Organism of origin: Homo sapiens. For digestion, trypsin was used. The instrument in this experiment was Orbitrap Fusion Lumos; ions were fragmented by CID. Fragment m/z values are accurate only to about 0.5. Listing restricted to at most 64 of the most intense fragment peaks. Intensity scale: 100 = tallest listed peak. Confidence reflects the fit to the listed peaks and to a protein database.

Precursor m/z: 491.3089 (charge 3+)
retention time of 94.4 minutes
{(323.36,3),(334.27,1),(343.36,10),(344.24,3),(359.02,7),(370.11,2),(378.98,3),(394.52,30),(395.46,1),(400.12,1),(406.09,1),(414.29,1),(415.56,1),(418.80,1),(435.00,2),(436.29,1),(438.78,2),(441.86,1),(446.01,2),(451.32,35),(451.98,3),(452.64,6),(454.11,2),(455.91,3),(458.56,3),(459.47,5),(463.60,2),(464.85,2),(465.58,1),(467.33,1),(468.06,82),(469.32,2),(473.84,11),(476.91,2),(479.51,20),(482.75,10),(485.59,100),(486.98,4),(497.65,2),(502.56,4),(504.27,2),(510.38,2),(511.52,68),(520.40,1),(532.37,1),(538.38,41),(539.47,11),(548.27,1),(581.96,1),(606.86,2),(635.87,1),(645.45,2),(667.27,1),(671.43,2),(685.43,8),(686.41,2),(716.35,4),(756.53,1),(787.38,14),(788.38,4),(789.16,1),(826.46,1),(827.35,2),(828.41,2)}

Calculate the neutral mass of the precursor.
1470.905 Da, found by subtracting 1.00728 from the m/z and multiplying the difference by 3.

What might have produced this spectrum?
{"(+304.21)-NLLAAFSK(+304.21)": 0.99}

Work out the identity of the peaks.
343.36 -> y3 2+, 378.98 -> y4 2+, 394.52 -> b5 2+, 451.32 -> y1, 468.06 -> b6 2+, 485.59 -> prec-H2O 3+, 511.52 -> b7 2+, 538.38 -> y2, 539.47 -> y2 iso1, 685.43 -> y3, 686.41 -> y3 iso1, 716.35 -> b4, 787.38 -> b5, 788.38 -> b5 iso1

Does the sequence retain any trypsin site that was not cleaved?
No site was missed.